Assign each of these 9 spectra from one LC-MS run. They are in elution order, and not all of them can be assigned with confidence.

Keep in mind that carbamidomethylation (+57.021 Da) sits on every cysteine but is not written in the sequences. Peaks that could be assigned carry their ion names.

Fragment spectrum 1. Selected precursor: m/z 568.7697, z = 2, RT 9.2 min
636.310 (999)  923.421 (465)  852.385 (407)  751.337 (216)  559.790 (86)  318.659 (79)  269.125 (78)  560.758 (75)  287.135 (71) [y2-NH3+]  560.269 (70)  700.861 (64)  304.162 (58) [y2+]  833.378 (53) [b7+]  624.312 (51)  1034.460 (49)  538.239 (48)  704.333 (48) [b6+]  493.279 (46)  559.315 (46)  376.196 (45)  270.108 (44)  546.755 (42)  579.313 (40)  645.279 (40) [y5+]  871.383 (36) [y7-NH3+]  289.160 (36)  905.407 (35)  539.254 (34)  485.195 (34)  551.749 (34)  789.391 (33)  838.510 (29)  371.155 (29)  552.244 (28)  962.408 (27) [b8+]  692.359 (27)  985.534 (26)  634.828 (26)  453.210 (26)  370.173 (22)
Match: TFSRPDEER [strong, 90%]
Looks chimeric with: NTATDPYSGGR (2+), giving y3+ (289.160), y5+ (539.254), y6+ (636.310), y7+ (751.337), y8+ (852.385), y9+ (923.421)

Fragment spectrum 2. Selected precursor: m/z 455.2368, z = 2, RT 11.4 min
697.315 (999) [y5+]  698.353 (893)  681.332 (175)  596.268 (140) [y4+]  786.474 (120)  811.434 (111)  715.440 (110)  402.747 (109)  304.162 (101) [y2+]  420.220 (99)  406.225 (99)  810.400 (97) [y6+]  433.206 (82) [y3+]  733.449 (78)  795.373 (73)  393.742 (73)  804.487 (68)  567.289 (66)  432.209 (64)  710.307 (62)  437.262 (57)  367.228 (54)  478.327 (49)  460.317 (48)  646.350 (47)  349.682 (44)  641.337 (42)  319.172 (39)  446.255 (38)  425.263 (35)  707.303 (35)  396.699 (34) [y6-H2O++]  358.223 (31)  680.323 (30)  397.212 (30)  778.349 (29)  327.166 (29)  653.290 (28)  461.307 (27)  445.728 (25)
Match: VITYEER [very strong, 99%]

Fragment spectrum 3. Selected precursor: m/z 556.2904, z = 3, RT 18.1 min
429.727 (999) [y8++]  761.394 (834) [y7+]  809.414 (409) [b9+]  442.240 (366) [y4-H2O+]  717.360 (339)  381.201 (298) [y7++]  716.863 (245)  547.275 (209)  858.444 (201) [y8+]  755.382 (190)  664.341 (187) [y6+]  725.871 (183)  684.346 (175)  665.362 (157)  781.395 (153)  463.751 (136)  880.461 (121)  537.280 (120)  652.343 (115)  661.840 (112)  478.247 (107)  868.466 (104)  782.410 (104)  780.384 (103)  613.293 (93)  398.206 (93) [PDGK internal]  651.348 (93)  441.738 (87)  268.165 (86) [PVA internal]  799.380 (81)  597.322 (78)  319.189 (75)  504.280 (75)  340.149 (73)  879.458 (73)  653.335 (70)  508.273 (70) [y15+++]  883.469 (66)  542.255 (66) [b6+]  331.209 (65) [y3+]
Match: SGPDGKPVAPPGFEGVR [strong, 90%]
Looks chimeric with: TLQEGQKVEFEVTR (3+), giving y4+ (504.280), y5+ (651.348), y6+ (780.384), y7+ (879.458)

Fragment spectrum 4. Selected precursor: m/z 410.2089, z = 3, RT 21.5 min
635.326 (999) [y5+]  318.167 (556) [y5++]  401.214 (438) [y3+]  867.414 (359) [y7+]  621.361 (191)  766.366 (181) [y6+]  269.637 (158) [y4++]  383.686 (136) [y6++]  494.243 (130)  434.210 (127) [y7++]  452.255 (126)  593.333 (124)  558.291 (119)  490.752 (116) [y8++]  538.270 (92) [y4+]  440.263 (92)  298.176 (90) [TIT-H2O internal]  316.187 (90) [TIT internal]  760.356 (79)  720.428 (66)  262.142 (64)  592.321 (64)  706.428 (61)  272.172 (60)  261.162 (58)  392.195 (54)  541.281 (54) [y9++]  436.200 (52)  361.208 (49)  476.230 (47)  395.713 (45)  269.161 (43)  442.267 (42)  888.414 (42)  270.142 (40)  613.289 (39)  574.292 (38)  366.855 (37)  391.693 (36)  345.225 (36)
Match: FTITMPHPER [very strong, 99%]

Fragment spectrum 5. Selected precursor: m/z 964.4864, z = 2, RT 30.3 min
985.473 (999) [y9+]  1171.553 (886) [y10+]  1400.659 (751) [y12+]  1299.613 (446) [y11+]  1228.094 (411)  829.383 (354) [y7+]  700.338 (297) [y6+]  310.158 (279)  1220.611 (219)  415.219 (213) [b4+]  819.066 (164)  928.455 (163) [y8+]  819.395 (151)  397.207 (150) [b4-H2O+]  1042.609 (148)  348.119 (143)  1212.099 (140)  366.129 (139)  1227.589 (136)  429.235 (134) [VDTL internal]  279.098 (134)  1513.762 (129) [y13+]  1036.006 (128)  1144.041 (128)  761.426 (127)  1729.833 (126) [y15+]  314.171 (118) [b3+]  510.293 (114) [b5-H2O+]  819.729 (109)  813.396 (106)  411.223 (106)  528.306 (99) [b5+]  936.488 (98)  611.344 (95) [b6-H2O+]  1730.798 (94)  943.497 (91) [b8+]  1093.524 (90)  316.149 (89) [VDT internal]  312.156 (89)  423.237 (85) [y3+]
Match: VVDTLTQWGVEGGYFTR [strong, 90%]

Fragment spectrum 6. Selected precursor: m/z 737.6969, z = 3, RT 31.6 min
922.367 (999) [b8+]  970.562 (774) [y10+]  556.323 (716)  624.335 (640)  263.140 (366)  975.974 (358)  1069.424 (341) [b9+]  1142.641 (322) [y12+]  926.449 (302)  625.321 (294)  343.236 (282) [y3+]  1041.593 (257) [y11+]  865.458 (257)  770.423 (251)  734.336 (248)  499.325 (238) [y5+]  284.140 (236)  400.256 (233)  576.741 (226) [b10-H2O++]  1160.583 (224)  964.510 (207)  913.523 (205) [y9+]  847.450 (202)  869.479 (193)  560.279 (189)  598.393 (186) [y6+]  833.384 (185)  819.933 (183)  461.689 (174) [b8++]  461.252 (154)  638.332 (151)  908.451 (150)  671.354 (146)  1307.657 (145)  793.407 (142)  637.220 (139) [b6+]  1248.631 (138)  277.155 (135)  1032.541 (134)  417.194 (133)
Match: HGPDDDVWFTAGSEVVGVVPK [strong, 90%]

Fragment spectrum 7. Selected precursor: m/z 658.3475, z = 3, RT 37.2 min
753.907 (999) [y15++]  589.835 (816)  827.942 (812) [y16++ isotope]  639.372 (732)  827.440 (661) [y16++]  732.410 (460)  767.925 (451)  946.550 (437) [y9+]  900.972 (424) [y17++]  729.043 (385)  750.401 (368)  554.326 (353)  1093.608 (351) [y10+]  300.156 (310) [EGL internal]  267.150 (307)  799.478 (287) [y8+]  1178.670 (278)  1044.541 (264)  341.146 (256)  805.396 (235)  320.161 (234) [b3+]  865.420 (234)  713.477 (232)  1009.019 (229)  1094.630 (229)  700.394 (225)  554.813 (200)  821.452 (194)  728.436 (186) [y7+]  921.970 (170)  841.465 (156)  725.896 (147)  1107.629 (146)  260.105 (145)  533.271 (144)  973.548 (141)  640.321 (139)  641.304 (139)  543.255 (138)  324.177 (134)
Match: TAFFGGEGLFFATLRGPGK [strong, 90%]

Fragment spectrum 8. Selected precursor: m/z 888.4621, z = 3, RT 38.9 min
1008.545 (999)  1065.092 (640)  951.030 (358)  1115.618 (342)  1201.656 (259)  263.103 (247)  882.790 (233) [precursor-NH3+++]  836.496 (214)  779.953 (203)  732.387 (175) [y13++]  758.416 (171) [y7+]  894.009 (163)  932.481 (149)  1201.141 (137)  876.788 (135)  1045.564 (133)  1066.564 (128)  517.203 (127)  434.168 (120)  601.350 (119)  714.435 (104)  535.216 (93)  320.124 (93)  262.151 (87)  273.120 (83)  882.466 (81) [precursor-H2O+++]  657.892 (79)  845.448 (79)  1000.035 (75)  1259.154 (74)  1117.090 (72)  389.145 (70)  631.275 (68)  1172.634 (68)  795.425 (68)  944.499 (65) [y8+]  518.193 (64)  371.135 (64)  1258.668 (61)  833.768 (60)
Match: LFLELGVDEPSPPEPVWAAEIAQR [weak, 60%]; or another sequence or form [weak, 40%]

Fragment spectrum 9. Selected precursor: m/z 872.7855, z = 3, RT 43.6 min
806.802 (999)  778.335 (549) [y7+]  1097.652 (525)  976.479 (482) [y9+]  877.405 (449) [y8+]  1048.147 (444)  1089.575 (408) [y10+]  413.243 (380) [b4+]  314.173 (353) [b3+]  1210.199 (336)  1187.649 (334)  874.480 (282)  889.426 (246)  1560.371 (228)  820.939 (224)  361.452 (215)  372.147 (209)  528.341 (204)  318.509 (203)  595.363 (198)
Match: ALEVLPALTDDFEIIVVNDASTDR [strong, 90%]

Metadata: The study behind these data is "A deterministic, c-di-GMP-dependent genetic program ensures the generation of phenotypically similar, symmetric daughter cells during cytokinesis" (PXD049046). Species sampled: Myxococcus xanthus. Experimental condition: material: cells; treatment: biotin 100 µM and cephalexin 35 µg/ml; time: 4 h; medium: 1% CTT liquid medium; extract: streptavidin enrichment of biotinylated proteins, on-bead tryptic digest. The proteins underwent trypsin digestion. Instrument = Orbitrap Exploris 480; fragmentation = HCD.